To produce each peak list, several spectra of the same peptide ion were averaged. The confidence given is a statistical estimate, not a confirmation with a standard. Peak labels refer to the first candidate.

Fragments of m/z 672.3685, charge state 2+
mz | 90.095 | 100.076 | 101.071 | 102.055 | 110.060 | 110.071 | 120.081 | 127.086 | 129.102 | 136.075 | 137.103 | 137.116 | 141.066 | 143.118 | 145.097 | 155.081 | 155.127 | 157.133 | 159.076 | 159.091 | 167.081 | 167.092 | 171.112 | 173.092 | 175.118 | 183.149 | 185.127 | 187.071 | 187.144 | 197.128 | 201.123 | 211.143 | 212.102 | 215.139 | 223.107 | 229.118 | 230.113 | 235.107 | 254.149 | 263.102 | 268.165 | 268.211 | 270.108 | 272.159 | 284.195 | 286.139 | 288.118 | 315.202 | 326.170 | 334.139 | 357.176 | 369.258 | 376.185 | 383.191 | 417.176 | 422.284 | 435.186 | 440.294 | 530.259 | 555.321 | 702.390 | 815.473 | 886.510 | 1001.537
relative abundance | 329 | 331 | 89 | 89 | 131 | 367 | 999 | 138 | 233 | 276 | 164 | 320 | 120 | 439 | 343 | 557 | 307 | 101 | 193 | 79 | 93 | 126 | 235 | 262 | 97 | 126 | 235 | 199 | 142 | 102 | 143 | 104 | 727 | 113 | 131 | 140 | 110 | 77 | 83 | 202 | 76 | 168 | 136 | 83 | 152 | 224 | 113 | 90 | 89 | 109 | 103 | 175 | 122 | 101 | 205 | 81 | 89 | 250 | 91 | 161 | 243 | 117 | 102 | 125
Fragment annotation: 155.127: y1 +K(+8); 268.211: y2 +I; 369.258: y3 +T; 440.294: y4 +A; 555.321: y5 +D; 702.390: y6 +F; 815.473: y7 +L; 886.510: y8 +A; 1001.537: y9 +D; 173.092: b2 +AT; 230.113: b3 +G; 137.116: y1-18; 422.284: y4-18; 155.081: b2-18; 212.102: b3-18; 145.097: a2; 254.149: int TGL-18; 270.108: int DAT-18; 272.159: int TGL; 286.139: int GLD; 288.118: int DAT; 334.139: int FDA; 357.176: int GLDA; 376.185: int LFD; 435.186: int FDAT; 120.081: immonium F
Call: ATGLDALFDATIK(+8) (prob. 99%)
Molecular formula: C54[13C]6H98N12[15N]2O20
Theoretical neutral mass: 1342.7224 Da
From protein: Phosphopentomutase (deoB, P0A6K6)
Organism: Escherichia coli

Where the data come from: Biological source: Escherichia coli. Fragmentation | HCD.